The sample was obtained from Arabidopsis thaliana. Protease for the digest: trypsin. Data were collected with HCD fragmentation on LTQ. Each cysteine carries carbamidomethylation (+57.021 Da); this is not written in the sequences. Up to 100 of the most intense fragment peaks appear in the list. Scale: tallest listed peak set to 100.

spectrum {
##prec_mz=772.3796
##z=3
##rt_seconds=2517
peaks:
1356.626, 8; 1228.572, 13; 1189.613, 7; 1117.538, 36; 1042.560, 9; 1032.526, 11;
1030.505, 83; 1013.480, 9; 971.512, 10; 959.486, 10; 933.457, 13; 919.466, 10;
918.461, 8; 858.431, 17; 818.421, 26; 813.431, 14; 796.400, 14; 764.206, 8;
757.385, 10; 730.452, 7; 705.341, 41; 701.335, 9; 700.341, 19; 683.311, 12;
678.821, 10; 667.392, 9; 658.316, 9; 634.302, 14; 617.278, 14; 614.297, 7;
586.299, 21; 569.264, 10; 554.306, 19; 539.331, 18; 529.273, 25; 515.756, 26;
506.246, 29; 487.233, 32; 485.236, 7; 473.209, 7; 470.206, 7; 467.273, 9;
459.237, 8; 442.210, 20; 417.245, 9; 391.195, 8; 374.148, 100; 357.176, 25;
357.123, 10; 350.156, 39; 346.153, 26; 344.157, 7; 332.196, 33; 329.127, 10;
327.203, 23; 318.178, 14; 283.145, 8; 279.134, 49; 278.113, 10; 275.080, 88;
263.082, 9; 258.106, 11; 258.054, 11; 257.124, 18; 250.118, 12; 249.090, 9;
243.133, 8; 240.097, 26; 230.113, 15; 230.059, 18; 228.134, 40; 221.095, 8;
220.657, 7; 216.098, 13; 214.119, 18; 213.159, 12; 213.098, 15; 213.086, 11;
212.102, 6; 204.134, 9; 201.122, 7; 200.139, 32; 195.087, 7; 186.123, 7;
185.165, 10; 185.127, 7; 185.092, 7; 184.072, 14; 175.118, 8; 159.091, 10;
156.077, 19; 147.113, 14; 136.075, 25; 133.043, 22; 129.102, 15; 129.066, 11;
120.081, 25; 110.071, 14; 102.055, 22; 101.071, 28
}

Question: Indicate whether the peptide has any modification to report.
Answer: No.

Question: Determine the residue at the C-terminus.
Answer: H, that is, histidine.

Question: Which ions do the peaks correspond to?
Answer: y1 (156.077); y2 (213.098); y3 (350.156); y5 (506.246); y6 (634.302); y7 (705.341); y8 (818.421); y9 (933.457); y10 (1030.505); y10²⁺ (515.756); y11 (1117.538); b2 (275.080); b3 (374.148); b4 (487.233); b5 (586.299); b6 (700.341); b7 (813.431); y2-H2O (195.087); y6-NH3 (617.278); y10-NH3 (1013.480); y12-NH3 (1228.572); y12-H2O²⁺ (614.297); y13-NH3 (1356.626); y13-NH3²⁺ (678.821); b2-NH3 (258.054); b3-NH3 (357.123); b4-NH3 (470.206); b6-NH3 (683.311); b7-NH3 (796.400); a1 (133.043); a3 (346.153); a4 (459.237); int(SP) (185.092); int(IA) (185.127); int(VL-CO) (185.165); int(NV-CO) (186.123); int(NI-CO) (200.139); int(PD) (213.086); int(VL) (213.159); int(NV) (214.119); int(QS) (216.098); int(NI) (228.134); int(EQ-CO) (230.113); int(EQ-H2O) (240.097); int(IE) (243.133); int(QQ) (257.124); int(EQ) (258.106); int(NVL) (327.203); int(QQS) (344.157); int(NIE) (357.176); int(NIEQ) (485.236); immonium Q (101.071); immonium E (102.055); immonium H (110.071)

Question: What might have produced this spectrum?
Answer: CNVLVNIEQQSPDIAQGVHGH, 0.99

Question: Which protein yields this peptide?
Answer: S-adenosylmethionine synthase 3 (METK3, Q9SJL8), residues 90 to 110.

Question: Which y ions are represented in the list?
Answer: y1, y2, y3, y5, y6, y7, y8, y9, y10 and y11.

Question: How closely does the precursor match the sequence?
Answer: Taking 772.3781 as the calculated m/z, the error equals +2.0 ppm.